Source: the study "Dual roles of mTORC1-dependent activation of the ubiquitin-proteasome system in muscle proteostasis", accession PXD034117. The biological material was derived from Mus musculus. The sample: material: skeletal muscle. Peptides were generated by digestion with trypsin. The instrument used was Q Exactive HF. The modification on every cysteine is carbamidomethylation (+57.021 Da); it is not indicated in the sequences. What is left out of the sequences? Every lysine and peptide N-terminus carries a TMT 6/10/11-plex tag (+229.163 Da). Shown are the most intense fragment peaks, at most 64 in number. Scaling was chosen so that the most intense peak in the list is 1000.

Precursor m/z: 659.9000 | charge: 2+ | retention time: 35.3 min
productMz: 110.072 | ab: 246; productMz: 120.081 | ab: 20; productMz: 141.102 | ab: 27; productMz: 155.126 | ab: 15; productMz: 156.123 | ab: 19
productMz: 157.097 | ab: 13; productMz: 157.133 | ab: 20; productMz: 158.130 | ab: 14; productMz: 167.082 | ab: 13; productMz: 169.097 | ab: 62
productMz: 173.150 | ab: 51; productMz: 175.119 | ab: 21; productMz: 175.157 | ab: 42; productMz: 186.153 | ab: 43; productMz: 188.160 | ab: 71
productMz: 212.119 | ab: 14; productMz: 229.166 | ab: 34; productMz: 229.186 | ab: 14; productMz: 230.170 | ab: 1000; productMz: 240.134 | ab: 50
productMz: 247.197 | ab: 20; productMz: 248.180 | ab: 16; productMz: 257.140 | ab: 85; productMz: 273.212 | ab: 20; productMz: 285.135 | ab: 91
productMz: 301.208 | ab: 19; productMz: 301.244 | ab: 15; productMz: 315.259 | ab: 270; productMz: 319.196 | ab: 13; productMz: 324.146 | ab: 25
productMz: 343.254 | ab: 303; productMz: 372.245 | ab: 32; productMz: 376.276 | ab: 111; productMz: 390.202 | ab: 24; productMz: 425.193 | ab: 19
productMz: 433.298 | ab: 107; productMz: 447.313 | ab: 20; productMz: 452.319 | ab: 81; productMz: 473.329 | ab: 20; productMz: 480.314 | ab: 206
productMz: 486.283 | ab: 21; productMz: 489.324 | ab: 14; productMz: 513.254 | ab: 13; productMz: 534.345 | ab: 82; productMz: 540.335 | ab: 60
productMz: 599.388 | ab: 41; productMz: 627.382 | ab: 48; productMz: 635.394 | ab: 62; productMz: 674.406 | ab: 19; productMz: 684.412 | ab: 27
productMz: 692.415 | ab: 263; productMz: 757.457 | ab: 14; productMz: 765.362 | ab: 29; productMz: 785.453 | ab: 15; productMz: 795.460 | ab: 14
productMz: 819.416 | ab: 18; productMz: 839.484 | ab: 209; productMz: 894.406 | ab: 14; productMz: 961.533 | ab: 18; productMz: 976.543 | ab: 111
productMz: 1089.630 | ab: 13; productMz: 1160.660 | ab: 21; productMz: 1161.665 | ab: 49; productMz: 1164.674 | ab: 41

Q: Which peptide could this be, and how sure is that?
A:
- IHFGTTGK, 0.99

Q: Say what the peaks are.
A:
230.170: whole tag
343.254: b1+
315.259: a1+
692.415: y5+
110.072: imm. H
839.484: y6+
480.314: b2+
976.543: y7+
376.276: y1+
433.298: y2+
285.135: internal HF
257.140: internal HF-CO
534.345: y3+
452.319: a2+
635.394: y4+
627.382: b3+
599.388: a3+
120.081: imm. F
674.406: y5-H2O+
785.453: b5+
757.457: a5+

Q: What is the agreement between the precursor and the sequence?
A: Calculated m/z: 659.8978; error: +3.3 ppm.

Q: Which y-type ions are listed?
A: y1, y2, y3, y4, y5, y6 and y7.

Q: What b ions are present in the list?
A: b1, b2, b3 and b5.

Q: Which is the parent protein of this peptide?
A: Myosin-2 (Myh2, G3UW82), residues 253 to 260; the same sequence is also encoded elsewhere (other genes: 3).